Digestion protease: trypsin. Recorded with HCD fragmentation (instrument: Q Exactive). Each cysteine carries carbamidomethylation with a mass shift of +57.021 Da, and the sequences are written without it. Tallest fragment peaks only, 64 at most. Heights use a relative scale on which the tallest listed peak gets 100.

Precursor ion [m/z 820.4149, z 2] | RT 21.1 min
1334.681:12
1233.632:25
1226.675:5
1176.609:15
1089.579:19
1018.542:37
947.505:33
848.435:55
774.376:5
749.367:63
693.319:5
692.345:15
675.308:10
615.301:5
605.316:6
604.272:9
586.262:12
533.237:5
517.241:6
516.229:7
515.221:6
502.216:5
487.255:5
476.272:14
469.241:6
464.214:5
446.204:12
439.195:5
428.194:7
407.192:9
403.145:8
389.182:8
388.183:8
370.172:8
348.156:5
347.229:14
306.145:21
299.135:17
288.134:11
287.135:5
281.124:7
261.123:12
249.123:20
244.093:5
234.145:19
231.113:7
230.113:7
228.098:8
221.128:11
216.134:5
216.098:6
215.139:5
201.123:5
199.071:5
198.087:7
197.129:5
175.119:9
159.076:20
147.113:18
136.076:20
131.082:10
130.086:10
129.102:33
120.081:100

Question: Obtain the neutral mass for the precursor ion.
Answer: 1638.815 Da, from (m/z − 1.00728) × 2.

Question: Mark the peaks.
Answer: 147.113 y1, 234.145 y2, 347.229 y3, 476.272 y4, 605.316 y5, 692.345 y6, 749.367 y7, 848.435 y8, 947.505 y9, 1018.542 y10, 1089.579 y11, 1176.609 y12, 1233.632 y13, 1334.681 y14, 159.076 b2, 306.145 b3, 407.192 b4, 464.214 b5, 693.319 b8, 129.102 y1-H2O, 130.086 y1-NH3, 216.134 y2-H2O, 288.134 b3-H2O, 389.182 b4-H2O, 446.204 b5-H2O, 533.237 b6-H2O, 604.272 b7-H2O, 675.308 b8-H2O, 774.376 b9-H2O, 131.082 a2, 198.087 int. GSA-H2O, 201.123 int. LS, 216.098 int. GSA, 221.128 int. FT-CO, 230.113 int. SAA, 231.113 int. FT-H2O, 249.123 int. FT, 287.135 int. GSAA, 403.145 int. GSEE, 120.081 imm. F

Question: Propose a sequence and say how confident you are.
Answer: SAFTGSAAVVGSEELSK 99%